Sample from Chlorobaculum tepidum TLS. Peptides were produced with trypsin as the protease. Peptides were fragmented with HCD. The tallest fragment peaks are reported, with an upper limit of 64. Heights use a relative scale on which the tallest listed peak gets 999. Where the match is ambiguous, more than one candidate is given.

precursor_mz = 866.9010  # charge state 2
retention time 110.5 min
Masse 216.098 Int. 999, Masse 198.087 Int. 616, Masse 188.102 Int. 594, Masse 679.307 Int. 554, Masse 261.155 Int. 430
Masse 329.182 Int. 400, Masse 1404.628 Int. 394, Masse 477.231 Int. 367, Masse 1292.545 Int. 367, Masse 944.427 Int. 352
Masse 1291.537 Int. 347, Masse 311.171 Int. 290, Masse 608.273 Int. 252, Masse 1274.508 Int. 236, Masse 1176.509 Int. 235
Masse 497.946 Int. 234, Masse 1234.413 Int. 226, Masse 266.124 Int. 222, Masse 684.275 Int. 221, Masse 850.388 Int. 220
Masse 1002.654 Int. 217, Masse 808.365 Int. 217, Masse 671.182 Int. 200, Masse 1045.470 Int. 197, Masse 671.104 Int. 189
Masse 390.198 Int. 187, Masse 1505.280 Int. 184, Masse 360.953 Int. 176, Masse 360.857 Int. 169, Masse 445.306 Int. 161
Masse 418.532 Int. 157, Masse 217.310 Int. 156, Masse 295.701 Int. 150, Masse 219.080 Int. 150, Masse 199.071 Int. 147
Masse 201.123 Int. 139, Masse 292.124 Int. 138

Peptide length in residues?
16 residues long.

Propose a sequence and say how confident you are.
NTLLDMTHQAMSEGGK (confidence 0.99)

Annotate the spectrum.
188.102 [a2], 198.087 [b2-H2O], 199.071 [b2-NH3], 216.098 [b2], 219.080 [int. MS], 261.155 [y3], 266.124 [int. HQ], 311.171 [b3-H2O], 329.182 [b3], 390.198 [y4], 477.231 [y5], 608.273 [y6], 679.307 [y7], 944.427 [y9], 1045.470 [y10], 1176.509 [y11], 1274.508 [y12-NH3], 1291.537 [y12], 1292.545 [y12 isotope], 1404.628 [y13]

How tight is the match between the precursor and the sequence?
Theoretical m/z = 866.9033, thus error = -2.6 ppm.

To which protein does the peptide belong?
PTS system, IIA component (CT0629, Q8KEQ6), residues 145 to 160.